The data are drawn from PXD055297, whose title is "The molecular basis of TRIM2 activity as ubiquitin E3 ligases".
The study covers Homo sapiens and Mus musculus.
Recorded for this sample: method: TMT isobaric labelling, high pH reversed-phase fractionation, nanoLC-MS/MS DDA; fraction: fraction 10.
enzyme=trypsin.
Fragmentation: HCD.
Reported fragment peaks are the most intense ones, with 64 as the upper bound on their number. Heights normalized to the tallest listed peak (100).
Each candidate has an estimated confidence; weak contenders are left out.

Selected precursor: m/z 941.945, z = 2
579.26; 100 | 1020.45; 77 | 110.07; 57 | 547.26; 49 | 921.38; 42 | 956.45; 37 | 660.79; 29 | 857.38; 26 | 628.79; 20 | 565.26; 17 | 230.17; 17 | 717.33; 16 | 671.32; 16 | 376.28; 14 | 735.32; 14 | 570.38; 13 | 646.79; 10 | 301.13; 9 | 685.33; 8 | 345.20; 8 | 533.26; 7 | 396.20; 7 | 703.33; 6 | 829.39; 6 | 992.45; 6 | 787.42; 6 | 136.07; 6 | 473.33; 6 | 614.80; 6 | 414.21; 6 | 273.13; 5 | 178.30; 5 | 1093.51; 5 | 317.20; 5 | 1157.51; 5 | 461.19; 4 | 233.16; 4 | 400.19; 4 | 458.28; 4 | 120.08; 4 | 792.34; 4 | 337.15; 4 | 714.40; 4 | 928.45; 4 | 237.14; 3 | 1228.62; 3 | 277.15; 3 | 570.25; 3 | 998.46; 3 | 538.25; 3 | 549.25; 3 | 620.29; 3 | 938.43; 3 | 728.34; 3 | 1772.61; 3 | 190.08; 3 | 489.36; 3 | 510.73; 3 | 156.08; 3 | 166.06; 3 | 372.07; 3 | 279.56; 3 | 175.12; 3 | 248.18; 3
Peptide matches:
  (tmt)-DM(ox)GADGEVHYLIFGN - 99%
Chemical formula: C80[13C]4H124N19[15N]O27S
Calculated mass: 1881.8770 Da
Share of listed intensity explained: 67%
Backbone bonds with an ion: 12 of 14
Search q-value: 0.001
From protein: Protocadherin Fat 4 (Fat4, Q2PZL6)
Organism: Mus musculus
Precursor neutral mass: 1881.875 Da
Termini: one end was not made by the enzyme
Labelled peaks: y2 (190.08); y3 (337.15); b1 (345.20); b3 (549.25); b4 (620.29); b5 (735.32); b6 (792.34); b7 (921.38); b8 (1020.45); b9 (1157.51); b9^2 (579.26); b10^2 (660.79); b11^2 (717.33); b5-CH4SO (671.32); b6-CH4SO (728.34); b7-CH4SO (857.38); b8-CH4SO (956.45); b9-CH4SO (1093.51); b9-H2O^2 (570.25); a1 (317.20); int(VH) (237.14); int(HY-CO) (273.13); int(YL) (277.15); int(HY) (301.13); imm(H) (110.07); imm(F) (120.08); imm(Y) (136.07); tag ion (230.17)